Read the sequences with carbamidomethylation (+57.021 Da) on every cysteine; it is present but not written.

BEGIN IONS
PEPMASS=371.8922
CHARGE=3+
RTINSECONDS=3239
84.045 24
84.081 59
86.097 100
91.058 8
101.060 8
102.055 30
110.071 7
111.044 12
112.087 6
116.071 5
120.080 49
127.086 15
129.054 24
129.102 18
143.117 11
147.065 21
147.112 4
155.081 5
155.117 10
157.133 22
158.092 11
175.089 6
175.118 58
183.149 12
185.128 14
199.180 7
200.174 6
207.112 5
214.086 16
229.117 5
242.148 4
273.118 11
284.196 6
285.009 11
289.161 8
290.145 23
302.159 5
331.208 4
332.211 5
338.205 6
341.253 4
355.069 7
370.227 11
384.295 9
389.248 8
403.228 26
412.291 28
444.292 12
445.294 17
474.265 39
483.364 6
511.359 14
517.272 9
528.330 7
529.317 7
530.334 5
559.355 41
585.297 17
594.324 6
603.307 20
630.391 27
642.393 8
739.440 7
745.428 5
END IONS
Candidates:
- KVLAVEALDR, 99%
Chemical formula: C49H88N14O15
Monoisotopic mass: 1112.6554 Da
Precursor mass error: -0.5 ppm
Backbone bonds with an ion: 7 of 9
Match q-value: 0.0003
Protein's organism: Mytilus edulis
Neutral mass: 1112.655 Da
Assignments:
| m/z | ion |
|---|---|
| 86.10 | L/I immonium |
| 84.08 | K-NH3 immonium |
| 175.12 | y1 |
| 474.27 | y4 |
| 102.06 | E immonium |
| 412.29 | b4 |
| 403.23 | y3 |
| 84.05 | E-H2O immonium |
| 290.15 | y2 |
| 603.31 | y5 |
| 585.30 | y5-H2O |
| 511.36 | b5 |
| 158.09 | y1-NH3 |
| 273.12 | y2-NH3 |
| 384.30 | a4 |
| 483.36 | a5 |
| 112.09 | R-NH3 immonium |
| 284.20 | VLA internal |
| 200.17 | a2 |
| 302.16 | y5²⁺ |
| 341.25 | b3 |

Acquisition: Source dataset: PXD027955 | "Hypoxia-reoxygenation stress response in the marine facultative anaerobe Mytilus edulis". The sample originates from Mytilus edulis. The sample: material: digestive gland mitochondria; extract: phosphoprotein enrichment; treatment: normoxic control. Peptides were generated by digestion with trypsin. Mass spectrometer: Q Exactive.